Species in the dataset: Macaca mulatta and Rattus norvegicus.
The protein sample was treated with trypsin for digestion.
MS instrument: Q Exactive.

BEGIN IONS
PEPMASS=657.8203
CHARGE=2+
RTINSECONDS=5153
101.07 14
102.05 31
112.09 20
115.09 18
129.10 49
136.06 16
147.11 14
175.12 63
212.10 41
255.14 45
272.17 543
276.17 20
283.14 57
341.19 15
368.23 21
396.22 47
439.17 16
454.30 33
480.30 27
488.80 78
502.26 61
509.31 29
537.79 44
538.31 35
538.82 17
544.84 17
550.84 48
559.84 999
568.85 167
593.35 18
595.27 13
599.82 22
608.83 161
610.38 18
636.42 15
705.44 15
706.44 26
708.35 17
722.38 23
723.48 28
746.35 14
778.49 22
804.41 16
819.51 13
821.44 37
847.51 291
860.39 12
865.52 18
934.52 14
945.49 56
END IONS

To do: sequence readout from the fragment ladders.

The precursor appears at m/z 657.8203 with charge 2+; its neutral mass is 1313.626 Da.

The y series is read from the C-terminus and starts from water plus a proton (19.018):
y1 175.12: +156.10 = R
y2 272.17: +97.05 = P
y3 439.17: +167.00 = S(+79.97)
y4 595.27: +156.10 = R
y5 708.35: +113.08 = L/I
y6 821.44: +113.09 = L/I
y7 934.52: +113.08 = L/I
MH+ - last y ion: 380.11 = a stretch of undetermined residues

Together the steps give (380.11 Da)LLLRS[+79.9663]PR, with each open stretch written as its mass. Leu and Ile weigh the same, so both are written L.

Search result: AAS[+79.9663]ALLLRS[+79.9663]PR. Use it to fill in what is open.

Gap 380.11 -> AAS[+79.9663]A (380.110)
Whole peptide: calculated 1313.626 Da, measured 1313.626.

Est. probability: 99%
Fragment matches: immonium R-17 at 112.09, a2 at 115.09, y1 at 175.12, b3-98 at 212.10, y2-17 at 255.14, y2 at 272.17, b4-98 at 283.14, y3-98 at 341.19, b5-98 at 396.22, y3 at 439.17, y8-98^2 at 454.30, b6-98 at 509.31, y9-98^2 at 537.79, y4 at 595.27, prec-98^2 at 608.83, y5-98 at 610.38, y5 at 708.35, b8-98 at 778.49, y6-17 at 804.41, y6 at 821.44, y7 at 934.52, b9-98 at 945.49